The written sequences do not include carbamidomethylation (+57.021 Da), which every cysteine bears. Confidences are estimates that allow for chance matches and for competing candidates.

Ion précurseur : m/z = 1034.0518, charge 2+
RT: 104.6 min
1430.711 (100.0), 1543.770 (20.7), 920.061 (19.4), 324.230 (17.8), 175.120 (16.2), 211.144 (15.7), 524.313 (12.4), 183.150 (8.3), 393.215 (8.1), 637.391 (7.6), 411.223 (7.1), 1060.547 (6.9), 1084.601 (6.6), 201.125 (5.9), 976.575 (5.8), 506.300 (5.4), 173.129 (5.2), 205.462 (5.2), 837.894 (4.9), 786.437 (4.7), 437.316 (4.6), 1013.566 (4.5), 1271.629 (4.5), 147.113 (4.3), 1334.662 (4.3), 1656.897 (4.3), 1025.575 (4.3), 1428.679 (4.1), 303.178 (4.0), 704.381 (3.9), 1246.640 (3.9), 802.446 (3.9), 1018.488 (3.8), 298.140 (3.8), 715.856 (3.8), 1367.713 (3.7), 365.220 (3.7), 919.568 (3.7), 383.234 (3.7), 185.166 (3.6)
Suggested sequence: EAPLLLPSWVQELWETR
How sure: very high, 99%
PTMs: none
Elemental formula: C97H147N23O27
Calculated monoisotopic mass: 2066.0837 Da
Intensity explained: 69%
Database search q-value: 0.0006
From protein: Neuropeptide W (NPW, Q8N729)
Precursor neutral mass: 2066.089 Da
Residues whose order the peaks leave open: E1-P3, P7-S8, V10-E12, L13-T16
Assignments:
- y1, 175.120
- y5, 704.381
- y8, 1060.547
- y9, 1246.640
- y11, 1430.711
- y11 2+, 715.856
- y12, 1543.770
- y13, 1656.897
- b3, 298.140
- b4, 411.223
- b5, 524.313
- b6, 637.391
- b4-H2O, 393.215
- b5-H2O, 506.300
- PL-CO internal, 183.150
- PL internal, 211.144
- PLL internal, 324.230
- PLLL internal, 437.316

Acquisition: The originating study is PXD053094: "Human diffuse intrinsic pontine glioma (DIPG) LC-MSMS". Derived from Homo sapiens. Recorded for this sample: material: anti-Flag immunoprecipitate from whole-cell lysate; extract: Flag affinity pull-down, SDS-PAGE gel bands. Protease used: trypsin. For these measurements the instrument was Q Exactive HF and fragmentation was done by HCD.